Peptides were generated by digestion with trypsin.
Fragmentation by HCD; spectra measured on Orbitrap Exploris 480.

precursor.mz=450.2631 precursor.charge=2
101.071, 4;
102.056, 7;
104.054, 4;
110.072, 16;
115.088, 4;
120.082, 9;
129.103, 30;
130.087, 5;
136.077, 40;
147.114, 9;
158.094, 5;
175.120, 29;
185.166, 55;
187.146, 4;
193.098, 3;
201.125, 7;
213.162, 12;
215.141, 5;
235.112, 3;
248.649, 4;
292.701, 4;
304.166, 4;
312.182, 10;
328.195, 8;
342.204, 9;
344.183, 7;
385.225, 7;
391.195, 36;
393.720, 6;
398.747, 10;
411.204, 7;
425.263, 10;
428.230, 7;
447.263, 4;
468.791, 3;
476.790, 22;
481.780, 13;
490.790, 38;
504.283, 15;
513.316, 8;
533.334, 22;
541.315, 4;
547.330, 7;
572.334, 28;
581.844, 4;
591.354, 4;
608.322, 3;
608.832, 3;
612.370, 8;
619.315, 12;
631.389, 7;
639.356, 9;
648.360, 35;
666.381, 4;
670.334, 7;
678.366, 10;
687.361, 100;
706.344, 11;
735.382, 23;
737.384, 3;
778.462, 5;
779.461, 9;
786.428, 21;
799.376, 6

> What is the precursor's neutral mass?
A neutral mass of 898.512 Da follows from (m/z − 1.00728) × 2.

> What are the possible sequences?
LVDFLHR
How sure: very high, 99%

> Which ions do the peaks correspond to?
mz,ion
687.36,y5
185.17,a2
175.12,y1
572.33,y4
786.43,y6
110.07,immonium H
213.16,b2
312.18,y2
425.26,y3
120.08,immonium F
670.33,y5-NH3
344.18,y5++
393.72,y6++
158.09,y1-NH3

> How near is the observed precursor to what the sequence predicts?
Calculated m/z 450.2585 implies an error of +10.2 ppm.

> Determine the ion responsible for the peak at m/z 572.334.
The signal at m/z 572.334 corresponds to y4, namely the last 4 residues (FLHR), charge 1+.

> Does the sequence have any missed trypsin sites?
Zero missed sites.

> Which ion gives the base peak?
The signal at m/z 687.361 is annotated y5: the last 5 residues (DFLHR), charge 1+.